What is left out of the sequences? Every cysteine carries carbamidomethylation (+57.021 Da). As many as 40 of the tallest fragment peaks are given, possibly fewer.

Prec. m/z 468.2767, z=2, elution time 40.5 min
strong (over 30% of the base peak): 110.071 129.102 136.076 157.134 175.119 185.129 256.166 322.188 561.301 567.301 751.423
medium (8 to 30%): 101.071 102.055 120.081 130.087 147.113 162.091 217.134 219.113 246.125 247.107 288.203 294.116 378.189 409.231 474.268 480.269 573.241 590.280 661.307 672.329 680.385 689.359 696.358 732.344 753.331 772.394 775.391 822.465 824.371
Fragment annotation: y1 175.119, y3 409.231, y4 480.269, y5 567.301, y6 680.385, y7 751.423, y8 822.465, b2 185.129, b3 256.166, a2 157.134, imm(H) 110.071
ID: LAALSAPHR
Match confidence: 0.99
Alternatives: nothing close
PTMs: none | Calculated monoisotopic mass: 934.5348 Da | Precursor mass error: +4.3 ppm | Bond coverage: 7 of 8 | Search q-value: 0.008 | Protein match: Exportin-2 (A0A8R2ANK0) | Protein's organism: Bombyx mori | Measured neutral mass: 934.539 Da

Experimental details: The sample was taken from Bombyx mori. Recorded for this sample: material: whole animal; time: egg, freshly laid (white); stage: egg. Digestion of the proteins employed trypsin. MS/MS on Orbitrap Exploris 480, fragmentation by HCD.